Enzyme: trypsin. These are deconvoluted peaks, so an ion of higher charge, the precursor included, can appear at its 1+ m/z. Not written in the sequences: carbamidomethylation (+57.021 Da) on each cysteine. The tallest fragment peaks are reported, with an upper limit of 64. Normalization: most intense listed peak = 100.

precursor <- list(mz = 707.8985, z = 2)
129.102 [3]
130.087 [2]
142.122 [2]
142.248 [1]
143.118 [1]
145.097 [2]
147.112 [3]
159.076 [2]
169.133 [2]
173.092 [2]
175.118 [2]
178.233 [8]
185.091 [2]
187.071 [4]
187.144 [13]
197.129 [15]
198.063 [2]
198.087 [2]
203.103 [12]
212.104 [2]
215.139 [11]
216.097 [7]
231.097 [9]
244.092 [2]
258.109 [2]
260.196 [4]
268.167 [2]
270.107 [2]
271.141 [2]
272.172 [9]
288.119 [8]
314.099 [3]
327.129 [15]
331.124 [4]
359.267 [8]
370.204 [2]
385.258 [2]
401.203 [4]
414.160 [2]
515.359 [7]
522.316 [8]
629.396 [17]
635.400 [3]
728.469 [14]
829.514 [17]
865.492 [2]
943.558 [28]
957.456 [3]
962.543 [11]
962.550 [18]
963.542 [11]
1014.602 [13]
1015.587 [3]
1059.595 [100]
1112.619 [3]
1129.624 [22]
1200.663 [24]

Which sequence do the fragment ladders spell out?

Precursor m/z = 707.8985, charge = 2+, neutral mass = 1413.782 Da.

y ladder (C-terminus first), start = water + proton (19.018):
y1 147.112: +128.094 = K
y2 260.196: +113.084 = L/I
y3 359.267: +99.071 = V
y? 515.359: +156.092 = tentatively R, or G + V, order unknown
y? 629.396: +114.037 = N
y? 728.469: +99.073 = V
y? 829.514: +101.045 = T
y? 943.558: +114.044 = N
y? 1014.602: +71.044 = A
y? 1129.624: +115.022 = D
y? 1200.663: +71.039 = A
End of the y ladder to MH+: 214.13 = tentatively L/I + T, order unknown

b ladder (N-terminus first), start = proton (1.007):
b2 215.139: +214.132 = tentatively L/I + T, order unknown
b? 401.203: +186.064 = tentatively W, or A + D, or E + G, order unknown
b? 957.456: +556.253 = a gap of unknown composition

Across the two ladders, b 957.456 to the complement of y 515.359: 57.02 = G
Across the two ladders, b 957.456 to the complement of y 359.267: 99.07 = V

That gives (214.132 Da)ADANTVNGVVLK; these steps do not settle the rest. Mass does not tell L from I, so L stands for either.

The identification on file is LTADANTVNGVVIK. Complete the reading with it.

LT accounts for the 214.132 gap (calc. 214.132).
Whole peptide: calculated 1413.783 Da, measured 1413.782.

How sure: firm, 99%
Fragment ions:
y1	147.112
y2	260.196
y3	359.267
y5	515.359
y6	629.396
y7	728.469
y8	829.514
y9	943.558
y10	1014.602
y11	1129.624
y12	1200.663
b2	215.139
b4	401.203
b10	957.456
y1-H2O	129.102
y1-NH3	130.087
b2-H2O	197.129
b3-H2O	268.167
a2	187.144
internal-TA-CO	145.097
internal-AD-CO	159.076
internal-TA	173.092
internal-AD	187.071
internal-NT-H2O	198.087
internal-NT	216.097
internal-ADA	258.109
internal-TAD-H2O	270.107
internal-VNG	271.141
internal-TAD	288.119